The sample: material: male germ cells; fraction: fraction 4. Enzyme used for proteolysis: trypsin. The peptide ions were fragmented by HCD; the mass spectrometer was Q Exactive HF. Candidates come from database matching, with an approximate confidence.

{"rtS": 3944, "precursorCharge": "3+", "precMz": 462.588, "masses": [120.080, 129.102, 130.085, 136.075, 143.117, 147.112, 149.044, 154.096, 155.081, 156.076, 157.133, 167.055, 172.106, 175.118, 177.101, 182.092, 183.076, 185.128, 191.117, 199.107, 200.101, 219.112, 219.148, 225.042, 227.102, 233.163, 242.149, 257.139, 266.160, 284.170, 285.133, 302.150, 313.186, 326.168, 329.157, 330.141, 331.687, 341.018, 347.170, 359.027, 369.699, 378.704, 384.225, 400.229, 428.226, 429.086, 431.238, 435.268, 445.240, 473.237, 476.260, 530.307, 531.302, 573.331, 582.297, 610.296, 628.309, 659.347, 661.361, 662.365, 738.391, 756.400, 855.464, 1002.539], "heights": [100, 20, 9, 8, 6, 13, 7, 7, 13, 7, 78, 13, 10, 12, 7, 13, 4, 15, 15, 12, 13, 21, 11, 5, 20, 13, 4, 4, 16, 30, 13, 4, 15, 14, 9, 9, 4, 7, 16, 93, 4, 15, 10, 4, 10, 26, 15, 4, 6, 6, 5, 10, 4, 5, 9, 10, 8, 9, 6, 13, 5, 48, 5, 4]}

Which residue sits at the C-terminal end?
It is lysine (K).

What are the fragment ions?
120.080: Imm-F | 129.102: y1-18 | 130.085: y1-17 | 147.112: y1 | 157.133: a2 | 172.106: internal QA-28 | 185.128: b2 | 191.117: internal AF-28 | 199.107: internal PE-28 | 200.101: internal QA | 219.112: internal AF | 227.102: internal PE | 242.149: internal IQ | 257.139: internal FH-28 | 266.160: y2-18 | 284.170: y2 | 285.133: internal FH | 313.186: b3 | 326.168: internal VPE | 347.170: internal QAF | 369.699: y6-18(2+) | 378.704: y6(2+) | 384.225: b4 | 431.238: y3 | 473.237: internal FVPE | 530.307: y4 | 610.296: internal PEVFH | 659.347: y5 | 738.391: y6-18 | 756.400: y6 | 855.464: y7 | 1002.539: y8

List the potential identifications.
AIQAFVPEVFHK
Posterior probability: 99%

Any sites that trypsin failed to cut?
No missed cleavages.

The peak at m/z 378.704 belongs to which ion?
The ion observed at m/z 378.704 is y6(2+). It represents the last 6 residues (PEVFHK), charge 2+.